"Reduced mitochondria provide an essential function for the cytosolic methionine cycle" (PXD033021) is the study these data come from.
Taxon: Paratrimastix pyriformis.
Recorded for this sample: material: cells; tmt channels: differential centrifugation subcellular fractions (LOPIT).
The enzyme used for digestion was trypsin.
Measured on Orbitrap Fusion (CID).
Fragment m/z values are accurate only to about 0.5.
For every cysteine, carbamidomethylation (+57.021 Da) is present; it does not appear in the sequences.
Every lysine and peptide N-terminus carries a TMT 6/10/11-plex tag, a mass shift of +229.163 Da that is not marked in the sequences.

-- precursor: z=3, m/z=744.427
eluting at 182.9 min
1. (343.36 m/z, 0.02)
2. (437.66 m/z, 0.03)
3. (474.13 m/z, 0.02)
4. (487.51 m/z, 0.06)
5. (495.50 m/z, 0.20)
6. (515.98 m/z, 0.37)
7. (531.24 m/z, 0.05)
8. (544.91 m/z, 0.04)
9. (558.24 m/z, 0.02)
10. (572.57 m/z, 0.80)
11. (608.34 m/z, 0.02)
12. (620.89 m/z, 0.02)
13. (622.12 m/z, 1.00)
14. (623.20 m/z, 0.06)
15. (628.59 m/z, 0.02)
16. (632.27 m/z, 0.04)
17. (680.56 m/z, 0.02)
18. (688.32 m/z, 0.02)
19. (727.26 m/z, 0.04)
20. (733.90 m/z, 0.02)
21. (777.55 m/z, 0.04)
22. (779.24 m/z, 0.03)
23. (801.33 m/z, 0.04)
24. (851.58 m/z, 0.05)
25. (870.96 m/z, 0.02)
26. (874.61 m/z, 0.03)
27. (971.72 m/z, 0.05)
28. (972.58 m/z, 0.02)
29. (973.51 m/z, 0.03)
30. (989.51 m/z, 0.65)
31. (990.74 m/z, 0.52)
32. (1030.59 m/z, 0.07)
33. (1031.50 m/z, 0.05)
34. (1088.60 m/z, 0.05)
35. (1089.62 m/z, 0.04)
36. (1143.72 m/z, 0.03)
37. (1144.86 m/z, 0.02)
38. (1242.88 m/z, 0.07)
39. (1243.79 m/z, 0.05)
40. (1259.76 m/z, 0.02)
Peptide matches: {"LPASEFVGLVPLFTGALDR": "99%"}
Modifications: only the fixed ones
Calculated mass: 2230.2564 Da
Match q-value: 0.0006
Source protein: Uncharacterized protein (PAPYR_1802, A0ABQ8US66)
Residues: 1587-1605
Protein's organism: Paratrimastix pyriformis
Residues the ladder does not order: L1-V7, P11-L12, A16-L17, D18-R19
Ion assignments:
1. (343.36 m/z, 0.02) "?"
2. (437.66 m/z, 0.03) "?"
3. (474.13 m/z, 0.02) "y4"
4. (487.51 m/z, 0.06) "?"
5. (495.50 m/z, 0.20) "y9++"
6. (515.98 m/z, 0.37) "b8++"
7. (531.24 m/z, 0.05) "y5"
8. (544.91 m/z, 0.04) "y10++"
9. (558.24 m/z, 0.02) "?"
10. (572.57 m/z, 0.80) "b9++"
11. (608.34 m/z, 0.02) "?"
12. (620.89 m/z, 0.02) "y12-H2O++"
13. (622.12 m/z, 1.00) "b10++"
14. (623.20 m/z, 0.06) "?"
15. (628.59 m/z, 0.02) "?"
16. (632.27 m/z, 0.04) "y6"
17. (680.56 m/z, 0.02) "?"
18. (688.32 m/z, 0.02) "?"
19. (727.26 m/z, 0.04) "?"
20. (733.90 m/z, 0.02) "?"
21. (777.55 m/z, 0.04) "?"
22. (779.24 m/z, 0.03) "y7"
23. (801.33 m/z, 0.04) "?"
24. (851.58 m/z, 0.05) "?"
25. (870.96 m/z, 0.02) "?"
26. (874.61 m/z, 0.03) "?"
27. (971.72 m/z, 0.05) "b17++"
28. (972.58 m/z, 0.02) "?"
29. (973.51 m/z, 0.03) "b7"
30. (989.51 m/z, 0.65) "y9"
31. (990.74 m/z, 0.52) "?"
32. (1030.59 m/z, 0.07) "b8"
33. (1031.50 m/z, 0.05) "b8 M+1"
34. (1088.60 m/z, 0.05) "y10"
35. (1089.62 m/z, 0.04) "y10 M+1"
36. (1143.72 m/z, 0.03) "b9"
37. (1144.86 m/z, 0.02) "b9 M+1"
38. (1242.88 m/z, 0.07) "?"
39. (1243.79 m/z, 0.05) "?"
40. (1259.76 m/z, 0.02) "?"